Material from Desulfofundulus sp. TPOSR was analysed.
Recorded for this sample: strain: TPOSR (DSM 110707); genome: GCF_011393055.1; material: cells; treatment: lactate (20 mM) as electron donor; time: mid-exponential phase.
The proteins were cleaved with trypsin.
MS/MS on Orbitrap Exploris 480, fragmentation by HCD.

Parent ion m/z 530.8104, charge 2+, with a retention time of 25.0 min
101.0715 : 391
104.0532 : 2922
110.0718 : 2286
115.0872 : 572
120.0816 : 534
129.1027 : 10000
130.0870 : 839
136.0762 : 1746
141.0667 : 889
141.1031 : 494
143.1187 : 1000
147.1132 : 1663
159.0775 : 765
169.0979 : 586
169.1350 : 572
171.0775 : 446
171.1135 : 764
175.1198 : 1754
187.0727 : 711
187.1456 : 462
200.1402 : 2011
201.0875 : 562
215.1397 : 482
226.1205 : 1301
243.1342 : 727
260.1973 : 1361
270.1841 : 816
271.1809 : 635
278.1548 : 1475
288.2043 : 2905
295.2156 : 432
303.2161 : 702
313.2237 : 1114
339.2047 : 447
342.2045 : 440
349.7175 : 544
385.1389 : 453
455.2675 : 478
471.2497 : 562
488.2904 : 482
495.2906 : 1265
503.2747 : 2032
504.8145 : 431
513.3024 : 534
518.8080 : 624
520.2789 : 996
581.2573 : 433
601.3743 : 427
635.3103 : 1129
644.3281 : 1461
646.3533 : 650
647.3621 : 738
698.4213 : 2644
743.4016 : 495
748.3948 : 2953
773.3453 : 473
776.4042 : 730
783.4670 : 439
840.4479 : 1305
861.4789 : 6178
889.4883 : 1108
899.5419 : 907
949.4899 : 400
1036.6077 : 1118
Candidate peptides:
#1 AKLLDLEMK, probability 99%
Elemental formula: C47H85N11O14S; Theoretical neutral mass: 1059.5998 Da; Intensity explained: 45%; Stretches of unproven order: L6-E7
Marked peaks:
129.10 y1-H2O
861.48 y7
748.39 y6
104.05 immonium M
200.14 b2
147.11 y1
278.15 y2
495.29 y8++
635.31 y5
313.22 b3
520.28 y4
130.09 y1-NH3
471.25 int LDLE
342.20 int LLD
783.47 b7
295.22 b3-H2O